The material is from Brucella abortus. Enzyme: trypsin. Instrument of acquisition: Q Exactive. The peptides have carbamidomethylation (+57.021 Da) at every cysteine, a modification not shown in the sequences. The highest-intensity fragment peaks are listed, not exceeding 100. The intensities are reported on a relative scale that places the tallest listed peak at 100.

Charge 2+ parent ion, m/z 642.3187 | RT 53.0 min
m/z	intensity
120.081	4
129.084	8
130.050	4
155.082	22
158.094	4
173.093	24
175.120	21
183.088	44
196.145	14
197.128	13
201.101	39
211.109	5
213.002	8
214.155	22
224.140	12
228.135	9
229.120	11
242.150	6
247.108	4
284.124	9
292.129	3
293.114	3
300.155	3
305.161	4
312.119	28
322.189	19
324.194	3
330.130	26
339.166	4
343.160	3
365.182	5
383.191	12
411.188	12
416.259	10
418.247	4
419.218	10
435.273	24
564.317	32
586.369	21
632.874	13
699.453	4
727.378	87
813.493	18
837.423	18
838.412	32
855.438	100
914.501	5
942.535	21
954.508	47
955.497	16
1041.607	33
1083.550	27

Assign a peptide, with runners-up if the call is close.
* EAEVQYELFR: very high, 99%

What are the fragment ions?
ion	m/z
y6	855.438
y5	727.378
y7	954.508
y6-NH3	838.412
y4	564.317
b3-H2O	312.119
y8	1083.550
b3	330.130
a2	173.093
y3	435.273
y1	175.120
y2	322.189
y6-H2O	837.423
b4-H2O	411.188
EV internal	229.120
y6-H2O^2	419.218
VQ internal	228.135
EV-H2O internal	211.109
y2-NH3	305.161
y1-NH3	158.094
imm(F)	120.081
y3-NH3	418.247
YE internal	293.114
AEV internal	300.155
QY internal	292.129